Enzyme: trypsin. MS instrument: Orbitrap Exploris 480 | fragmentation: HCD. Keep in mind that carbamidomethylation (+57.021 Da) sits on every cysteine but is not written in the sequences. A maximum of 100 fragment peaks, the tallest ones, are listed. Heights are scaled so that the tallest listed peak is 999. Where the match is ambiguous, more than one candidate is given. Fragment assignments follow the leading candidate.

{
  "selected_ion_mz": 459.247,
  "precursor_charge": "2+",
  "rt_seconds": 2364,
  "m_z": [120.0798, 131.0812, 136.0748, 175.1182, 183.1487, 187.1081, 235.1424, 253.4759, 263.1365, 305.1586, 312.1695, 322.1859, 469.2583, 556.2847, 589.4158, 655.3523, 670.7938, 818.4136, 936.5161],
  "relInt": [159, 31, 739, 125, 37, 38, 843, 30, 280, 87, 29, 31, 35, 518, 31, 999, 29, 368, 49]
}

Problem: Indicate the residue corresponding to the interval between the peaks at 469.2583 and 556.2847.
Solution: The residue matching the gap of 87.0264 is serine (S), residue mass 87.0320.

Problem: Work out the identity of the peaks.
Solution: 175.1182 -> y1 +R; 322.1859 -> y2 +F; 469.2583 -> y3 +F; 556.2847 -> y4 +S; 655.3523 -> y5 +V; 818.4136 -> y6 +Y; 263.1365 -> b2 +VY; 305.1586 -> y2-NH3; 235.1424 -> a2; 187.1081 -> internal-VS; 120.0798 -> imm(F); 136.0748 -> imm(Y)

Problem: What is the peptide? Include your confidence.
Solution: VYVSFFR (almost certain, 99%)

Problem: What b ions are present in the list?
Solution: b2.